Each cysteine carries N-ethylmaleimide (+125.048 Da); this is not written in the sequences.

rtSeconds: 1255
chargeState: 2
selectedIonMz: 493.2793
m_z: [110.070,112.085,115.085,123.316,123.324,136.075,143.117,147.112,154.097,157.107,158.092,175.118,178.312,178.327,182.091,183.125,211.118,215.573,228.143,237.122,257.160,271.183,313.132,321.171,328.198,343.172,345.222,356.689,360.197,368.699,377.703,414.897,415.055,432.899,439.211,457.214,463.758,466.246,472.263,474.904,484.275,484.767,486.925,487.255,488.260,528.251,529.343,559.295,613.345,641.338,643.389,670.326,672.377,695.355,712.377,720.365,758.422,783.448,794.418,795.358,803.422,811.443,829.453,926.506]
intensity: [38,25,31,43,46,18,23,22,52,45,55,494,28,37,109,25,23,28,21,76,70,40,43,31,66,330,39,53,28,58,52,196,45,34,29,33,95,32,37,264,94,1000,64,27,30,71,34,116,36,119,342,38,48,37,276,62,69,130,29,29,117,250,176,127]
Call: RADNALAVR - very strong
PTMs: none; Elemental formula: C40H72N16O13; Monoisotopic mass: 984.5465 Da; Precursor error: -2.5 ppm; Bond coverage: 8 of 8; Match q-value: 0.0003; Measured neutral mass: 984.544 Da
Peak labels:
immonium R-NH3: 112.09
y1-H2O: 157.11
y1-NH3: 158.09
y1: 175.12
b2-NH3: 211.12
b2: 228.14
y2-NH3: 257.16
b6(2+): 321.17
y3-NH3: 328.20
b3: 343.17
y3: 345.22
b7(2+): 356.69
b4-H2O: 439.21
b4: 457.21
p-H2O(2+): 484.28
p-NH3(2+): 484.77
b5: 528.25
y5: 529.34
b6: 641.34
y6: 643.39
b7-NH3: 695.36
b7: 712.38
y7: 758.42
a8: 783.45
b8-NH3: 794.42
b8: 811.44
y8: 829.45

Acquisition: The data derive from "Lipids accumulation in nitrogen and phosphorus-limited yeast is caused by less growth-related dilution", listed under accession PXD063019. The study covers Yarrowia lipolytica and Rhodotorula toruloides. The protease used was trypsin. Spectra were acquired by HCD fragmentation.